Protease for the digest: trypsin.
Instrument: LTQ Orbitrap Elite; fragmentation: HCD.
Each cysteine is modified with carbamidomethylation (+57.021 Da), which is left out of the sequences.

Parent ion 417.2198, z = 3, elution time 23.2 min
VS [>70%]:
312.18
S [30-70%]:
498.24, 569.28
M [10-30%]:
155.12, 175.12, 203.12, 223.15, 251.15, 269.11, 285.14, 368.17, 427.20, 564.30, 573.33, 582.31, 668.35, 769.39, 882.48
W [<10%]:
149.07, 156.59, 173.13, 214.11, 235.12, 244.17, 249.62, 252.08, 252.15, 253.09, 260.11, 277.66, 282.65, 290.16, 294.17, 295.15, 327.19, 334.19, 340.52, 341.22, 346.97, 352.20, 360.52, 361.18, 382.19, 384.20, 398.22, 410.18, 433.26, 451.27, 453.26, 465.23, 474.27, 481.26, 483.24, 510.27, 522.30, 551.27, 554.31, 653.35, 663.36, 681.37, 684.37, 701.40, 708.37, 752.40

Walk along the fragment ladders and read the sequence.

Precursor neutral mass is 1248.638 Da (m/z 417.2198, charge state 3+).

From the C-terminus, the y series, with water plus one proton (19.018) as its origin:
y1 175.12: +156.10 = R
y2 312.18: +137.06 = H
y3 427.20: +115.02 = D
y4 498.24: +71.04 = A
y5 569.28: +71.04 = A
y6 668.35: +99.07 = V
y7 769.39: +101.04 = T
y8 882.48: +113.09 = L/I
From the final y ion to the whole peptide (MH+): 367.16 = an unread stretch

For the b series, read from the N-terminus and start from a proton (1.007):
b(n) 368.17: +367.16 = an unread stretch
b(n) 481.26: +113.09 = L/I
b(n) 582.31: +101.05 = T
b(n) 681.37: +99.06 = V
b(n) 752.40: +71.03 = A

The steps fix [gap 367.16]LTVAADHR, where a mass stands for residues that they leave open. L = Leu or Ile.

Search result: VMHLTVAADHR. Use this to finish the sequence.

367.16: VMH, 367.168 by calculation
Calculated mass 1248.640 Da; observed 1248.638 Da.

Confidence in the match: 0.99
Fragment assignments:
312.18,y2
569.28,y5
498.24,y4
769.39,y7
368.17,b3
251.15,int HL
564.30,b5-H2O
582.31,b5
175.12,y1
427.20,y3
269.11,int MH
203.12,a2
882.48,y8
668.35,y6
223.15,int HL-CO
285.14,y5²⁺
663.36,b6-H2O
340.52,y9³⁺
249.62,y4²⁺
481.26,b4
510.27,y9²⁺
352.20,int HLT
382.19,int MHL
156.59,y2²⁺
681.37,b6
451.27,int HLTV
483.24,int MHLT
752.40,b7
214.11,y3²⁺
334.19,int HLT-H2O
294.17,y2-H2O
554.31,a5
295.15,y2-NH3
410.18,y3-NH3
384.20,y10³⁺
253.09,int DH
453.26,a4
282.65,b5-H2O²⁺
551.27,y5-H2O